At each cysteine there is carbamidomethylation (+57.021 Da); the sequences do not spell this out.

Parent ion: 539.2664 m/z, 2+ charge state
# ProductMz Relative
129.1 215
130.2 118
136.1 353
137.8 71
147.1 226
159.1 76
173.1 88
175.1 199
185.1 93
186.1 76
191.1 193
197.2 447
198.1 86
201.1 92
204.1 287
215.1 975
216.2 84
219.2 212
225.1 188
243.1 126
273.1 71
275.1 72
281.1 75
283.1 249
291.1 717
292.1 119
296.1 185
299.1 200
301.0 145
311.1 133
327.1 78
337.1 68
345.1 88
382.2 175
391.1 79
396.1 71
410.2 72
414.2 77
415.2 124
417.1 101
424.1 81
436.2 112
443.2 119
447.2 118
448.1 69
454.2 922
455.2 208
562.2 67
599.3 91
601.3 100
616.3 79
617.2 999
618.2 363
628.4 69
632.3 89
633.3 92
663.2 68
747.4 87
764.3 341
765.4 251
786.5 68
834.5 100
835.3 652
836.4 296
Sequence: EIAFYYSGK - very strong
Mods: none; Intensity explained: 59%; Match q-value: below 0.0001; From protein: DUF4090 domain-containing protein (Tery_4020, Q10XI6); Location: 95-103; Organism: Trichodesmium erythraeum; Residues the ladder does not order: E1-I2
Identified fragments: 617.2 = y5, 215.1 = a2, 454.2 = y4, 291.1 = y3, 835.3 = y7, 618.2 = y5 M+1, 136.1 = imm. Y, 764.3 = y6, 836.4 = y7 M+1, 204.1 = y2, 147.1 = y1, 129.1 = y1-H2O, 455.2 = y4 M+1, 225.1 = b2-H2O, 296.1 = b3-H2O, 243.1 = b2, 443.2 = b4-H2O, 436.2 = y4-H2O, 599.3 = y5-H2O, 273.1 = y3-H2O

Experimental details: The sample under study is from Trichodesmium erythraeum IMS101. The peptides result from digestion with trypsin. Tandem mass spectra were obtained on Orbitrap Fusion. The fragment scans are low resolution (about ±0.5 m/z).